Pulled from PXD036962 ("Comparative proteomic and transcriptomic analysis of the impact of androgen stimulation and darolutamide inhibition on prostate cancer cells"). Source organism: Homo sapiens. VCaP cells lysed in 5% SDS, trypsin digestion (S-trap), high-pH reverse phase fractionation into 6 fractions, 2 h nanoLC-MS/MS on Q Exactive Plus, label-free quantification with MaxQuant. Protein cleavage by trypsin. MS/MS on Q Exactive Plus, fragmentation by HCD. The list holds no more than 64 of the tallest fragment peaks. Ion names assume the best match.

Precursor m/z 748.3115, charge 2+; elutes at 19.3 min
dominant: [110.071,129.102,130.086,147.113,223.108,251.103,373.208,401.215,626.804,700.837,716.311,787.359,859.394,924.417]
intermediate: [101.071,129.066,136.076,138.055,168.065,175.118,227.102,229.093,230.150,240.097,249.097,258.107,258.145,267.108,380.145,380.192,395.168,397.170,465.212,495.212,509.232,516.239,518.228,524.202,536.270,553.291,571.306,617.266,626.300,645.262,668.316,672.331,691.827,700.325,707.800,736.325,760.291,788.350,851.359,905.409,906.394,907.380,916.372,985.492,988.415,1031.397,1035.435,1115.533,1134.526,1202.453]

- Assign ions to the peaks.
  147.113 y1+, 465.212 y4+, 736.325 y7+, 851.359 y8+, 988.415 y9+, 251.103 b2+, 380.145 b3+, 645.262 b5+, 760.291 b6+, 916.372 b8+, 1031.397 b9+, 129.102 y1-H2O+, 130.086 y1-NH3+, 230.150 y2-CH4SO+, 401.215 y4-CH4SO+, 516.239 y5-CH4SO+, 672.331 y7-CH4SO+, 787.359 y8-CH4SO+, 924.417 y9-CH4SO+, 223.108 a2+, 617.266 a5+, 716.311 precursor-CH4SO++, 395.168 int EQH, 101.071 imm Q, 110.071 imm H, 136.076 imm Y

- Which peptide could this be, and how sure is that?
  1. SYEQHN[Deamidated]GVDGNM[Oxidation]K: confident, 99%

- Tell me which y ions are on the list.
  y1, y4, y7, y8 and y9.

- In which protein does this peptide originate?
  Metastasis-associated protein MTA1 (MTA1, Q13330), residues 584 to 596.

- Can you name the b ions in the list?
  b2, b3, b5, b6, b8 and b9.